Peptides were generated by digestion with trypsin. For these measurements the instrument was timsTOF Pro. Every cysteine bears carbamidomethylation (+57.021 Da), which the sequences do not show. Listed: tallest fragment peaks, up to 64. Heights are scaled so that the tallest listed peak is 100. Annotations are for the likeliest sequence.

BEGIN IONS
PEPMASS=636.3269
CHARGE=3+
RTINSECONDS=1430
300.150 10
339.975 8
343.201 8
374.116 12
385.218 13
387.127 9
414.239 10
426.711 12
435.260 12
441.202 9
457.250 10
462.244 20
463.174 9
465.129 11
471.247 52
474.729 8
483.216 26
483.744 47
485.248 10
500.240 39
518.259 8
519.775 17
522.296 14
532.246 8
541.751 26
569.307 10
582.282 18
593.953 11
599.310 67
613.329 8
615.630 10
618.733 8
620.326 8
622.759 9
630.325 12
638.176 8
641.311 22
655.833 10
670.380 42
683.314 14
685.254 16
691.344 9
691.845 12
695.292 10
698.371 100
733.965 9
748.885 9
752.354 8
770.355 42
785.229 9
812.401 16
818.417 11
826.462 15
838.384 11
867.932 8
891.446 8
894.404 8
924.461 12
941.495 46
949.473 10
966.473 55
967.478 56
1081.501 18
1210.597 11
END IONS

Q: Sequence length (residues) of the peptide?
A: Residue count: 16.

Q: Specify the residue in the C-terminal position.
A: Lysine [K].

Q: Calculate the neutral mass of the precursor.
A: It comes to 1905.959 Da, via (m/z − 1.00728) × 3.

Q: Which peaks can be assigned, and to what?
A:
374.116	internal-EDE
385.218	b3
462.244	b8-H2O(2+)
471.247	b8(2+)
474.729	y8-H2O(2+)
483.216	b4-NH3
483.744	y8(2+)
500.240	b4
519.775	b9(2+)
532.246	y9-H2O(2+)
569.307	b10(2+)
582.282	b5-NH3
599.310	b5
630.325	prec-H2O(3+)
641.311	y5
670.380	a6
683.314	internal-PVEDEL
691.344	b12(2+)
691.845	b12(2+) M+1
698.371	b6
752.354	y6-H2O
770.355	y6
812.401	b14(2+)
818.417	y14(2+)
826.462	b7
924.461	b8-NH3
941.495	b8
966.473	y8
967.478	y8 M+1
1081.501	y9

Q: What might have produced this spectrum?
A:
1. RDIDVVKDPVEDELHK (99%)

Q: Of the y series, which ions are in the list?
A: y5, y6, y8, y9 and y14.

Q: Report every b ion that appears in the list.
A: b3, b4, b5, b6, b7, b8, b9, b10, b12 and b14.

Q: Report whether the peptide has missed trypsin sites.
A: 2 in total, after R1 and K7.